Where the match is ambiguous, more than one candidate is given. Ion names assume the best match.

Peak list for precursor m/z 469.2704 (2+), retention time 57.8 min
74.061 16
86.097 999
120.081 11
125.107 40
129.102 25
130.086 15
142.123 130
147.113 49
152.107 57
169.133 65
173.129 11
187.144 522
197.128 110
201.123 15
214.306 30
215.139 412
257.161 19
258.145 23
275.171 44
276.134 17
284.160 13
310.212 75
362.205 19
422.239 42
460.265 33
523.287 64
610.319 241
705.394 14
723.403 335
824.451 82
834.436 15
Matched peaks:
147.113 y1
275.171 y2
422.239 y3
523.287 y4
610.319 y5
723.403 y6
362.205 y6++
824.451 y7
215.139 b2
129.102 y1-H2O
130.086 y1-NH3
257.161 y2-H2O
258.145 y2-NH3
705.394 y6-H2O
197.128 b2-H2O
310.212 b3-H2O
187.144 a2
460.265 prec-H2O++
173.129 internal LS-CO
201.123 internal LS
276.134 internal FQ
74.061 imm(T)
86.097 imm(L/I)
120.081 imm(F)
Proposed sequence: LTLSTFQK 0.99
Modified residues: none
Formula: C43H72N10O13
Mass error: -1.9 ppm
Bond coverage: 7 of 7
Protein: Cerevisin (CNAG_04625, J9W0L4)
Position in protein: 174-181
Observed mass: 936.526 Da
Stretches of unproven order: none

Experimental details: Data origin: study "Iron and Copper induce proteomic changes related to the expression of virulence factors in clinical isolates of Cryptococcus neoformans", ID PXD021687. This sample is of Cryptococcus neoformans VNI origin. The sample: strain: clinical isolate 2807 (VNI); material: cytoplasmic protein extract of yeast cells; medium: minimal medium. The protease used was trypsin. Acquisition was done on Q Exactive HF.